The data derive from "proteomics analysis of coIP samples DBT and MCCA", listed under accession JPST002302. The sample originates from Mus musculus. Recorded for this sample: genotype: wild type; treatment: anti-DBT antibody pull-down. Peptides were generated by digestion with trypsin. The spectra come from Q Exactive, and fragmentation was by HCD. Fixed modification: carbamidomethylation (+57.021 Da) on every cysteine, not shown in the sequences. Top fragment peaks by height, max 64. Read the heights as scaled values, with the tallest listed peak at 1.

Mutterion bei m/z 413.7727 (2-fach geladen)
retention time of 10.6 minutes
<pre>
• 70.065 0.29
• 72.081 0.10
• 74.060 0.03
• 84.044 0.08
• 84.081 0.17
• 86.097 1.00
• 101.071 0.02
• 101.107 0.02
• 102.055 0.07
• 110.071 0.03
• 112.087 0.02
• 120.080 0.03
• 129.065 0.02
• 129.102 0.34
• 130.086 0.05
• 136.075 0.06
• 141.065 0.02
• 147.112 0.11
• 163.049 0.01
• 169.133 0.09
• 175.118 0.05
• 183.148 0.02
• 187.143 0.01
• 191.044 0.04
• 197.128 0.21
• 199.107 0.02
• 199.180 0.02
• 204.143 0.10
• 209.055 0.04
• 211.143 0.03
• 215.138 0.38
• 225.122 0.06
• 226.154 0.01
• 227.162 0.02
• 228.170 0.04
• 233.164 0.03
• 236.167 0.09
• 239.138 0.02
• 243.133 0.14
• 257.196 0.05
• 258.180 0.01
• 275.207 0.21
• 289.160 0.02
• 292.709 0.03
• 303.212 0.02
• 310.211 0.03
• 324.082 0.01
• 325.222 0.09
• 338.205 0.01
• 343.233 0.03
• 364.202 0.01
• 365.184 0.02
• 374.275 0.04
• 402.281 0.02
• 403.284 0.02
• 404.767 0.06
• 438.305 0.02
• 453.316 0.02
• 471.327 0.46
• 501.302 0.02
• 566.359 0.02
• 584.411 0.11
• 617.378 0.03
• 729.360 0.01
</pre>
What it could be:
- ELLPVKK, probability 0.99
Mods: none; Chemical formula: C39H71N9O10; Error: -1.9 ppm; Explained intensity: 84%; Bonds covered: 5 of 6; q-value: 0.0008; Protein: ATP-dependent RNA helicase A (Dhx9, O70133); Organism: Mus musculus; Measured neutral mass: 825.531 Da
Annotation: 70.065 is immonium P; 72.081 is immonium V; 84.044 is immonium E-H2O; 84.081 is immonium K-NH3; 86.097 is immonium L/I; 101.107 is immonium K; 102.055 is a1; 129.102 is y1-H2O; 130.086 is y1-NH3; 147.112 is y1; 169.133 is PV-CO internal; 183.148 is LP-CO internal; 197.128 is PV internal; 211.143 is LP internal; 215.138 is a2; 225.122 is b2-H2O; 228.170 is VK internal; 236.167 is y4(2+); 243.133 is b2; 257.196 is y2-H2O; 258.180 is y2-NH3; 275.207 is y2; 292.709 is y5(2+); 310.211 is LPV internal; 325.222 is PVK internal; 338.205 is b3-H2O; 374.275 is y3; 404.767 is prec-H2O(2+); 438.305 is LPVK internal; 453.316 is y4-H2O; 471.327 is y4; 584.411 is y5